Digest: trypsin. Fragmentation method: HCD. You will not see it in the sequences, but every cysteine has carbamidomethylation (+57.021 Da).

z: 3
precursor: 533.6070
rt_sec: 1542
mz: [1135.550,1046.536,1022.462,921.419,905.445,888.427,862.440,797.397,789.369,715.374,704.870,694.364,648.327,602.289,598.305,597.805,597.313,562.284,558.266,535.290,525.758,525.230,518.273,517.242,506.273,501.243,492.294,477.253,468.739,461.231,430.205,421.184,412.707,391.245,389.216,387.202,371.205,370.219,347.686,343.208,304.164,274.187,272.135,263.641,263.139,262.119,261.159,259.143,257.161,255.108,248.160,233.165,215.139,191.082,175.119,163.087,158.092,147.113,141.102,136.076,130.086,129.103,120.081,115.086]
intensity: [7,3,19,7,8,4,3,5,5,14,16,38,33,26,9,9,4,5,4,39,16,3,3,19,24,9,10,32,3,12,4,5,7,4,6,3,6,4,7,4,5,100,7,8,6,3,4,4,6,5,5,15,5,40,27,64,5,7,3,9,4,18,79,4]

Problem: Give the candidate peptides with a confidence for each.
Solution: [+43.0058]-FLTAGRTDPAHDVR 99%

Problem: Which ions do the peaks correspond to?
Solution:
y1 +R: 175.12
y2 +V: 274.19
y3 +D: 389.22
y4^2+ +H: 263.64
y5 +A: 597.31
y6 +P: 694.36
y6^2+: 347.69
y10^2+: 562.28
y11^2+ +A: 597.81
y12^2+ +T: 648.33
y13^2+ +L: 704.87
b1 +[+43.0058]-F: 191.08
b2 +L: 304.16
b8: 905.45
y1-17: 158.09
y2-17: 257.16
y3-18: 371.21
b3-18: 387.20
b8-17: 888.43
a1: 163.09
internal LT: 215.14
internal DPAH: 421.18
internal GRTD: 430.21
immonium F: 120.08
y11^2+ isotope: 598.31